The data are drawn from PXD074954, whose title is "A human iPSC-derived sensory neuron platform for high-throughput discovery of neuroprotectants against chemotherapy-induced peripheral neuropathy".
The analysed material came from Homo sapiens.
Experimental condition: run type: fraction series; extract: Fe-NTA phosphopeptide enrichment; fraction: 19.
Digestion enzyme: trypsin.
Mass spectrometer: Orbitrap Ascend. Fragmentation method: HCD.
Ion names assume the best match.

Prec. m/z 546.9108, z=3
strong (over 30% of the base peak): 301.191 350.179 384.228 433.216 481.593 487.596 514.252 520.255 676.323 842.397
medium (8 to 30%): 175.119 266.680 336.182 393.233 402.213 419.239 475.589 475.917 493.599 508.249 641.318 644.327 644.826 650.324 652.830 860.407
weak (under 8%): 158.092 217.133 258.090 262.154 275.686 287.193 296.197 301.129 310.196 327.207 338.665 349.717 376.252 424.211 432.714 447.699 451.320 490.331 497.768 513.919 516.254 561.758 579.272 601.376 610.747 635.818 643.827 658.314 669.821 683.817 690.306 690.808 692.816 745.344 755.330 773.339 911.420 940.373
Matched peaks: y1 +R 175.12; y3 +PF 419.24; y4 +C[Carbamidomethyl] 579.27; y5 +P 676.32; y5++ 338.67; y7 +PS[Phospho] 940.37; b1 +[TMTpro]-A 376.25; b2++ +R 266.68; b3++ +S[Phospho] 350.18; b7++ 610.75; y1-NH3 158.09; y3-NH3 402.21; y6-H3PO4 745.34; y7-H3PO4 842.40; b3-H3PO4 601.38; b3-H3PO4++ 301.19; b4-H3PO4++ 349.72; b5-H3PO4++ 433.22; b7-H3PO4++ 561.76; b9-H3PO4++ 683.82; parent-H3PO4+++ 514.25; int. PC[Carbamidomethyl] 258.09
Top hit: [TMTpro]-ARS[Phospho]PS[Phospho]PC[Carbamidomethyl]PFR (prob. 99%)
Mods: a TMTpro tag on the N-terminus, phosphorylation on S3, phosphorylation on S5 and carbamidomethylation on C7
Molecular formula: C58[13C]7H106N18[15N]2O23P2S
Monoisotopic mass: 1637.7111 Da
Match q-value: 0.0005
Protein match: Inositol-trisphosphate 3-kinase B (ITPKB, P27987)
Species: Homo sapiens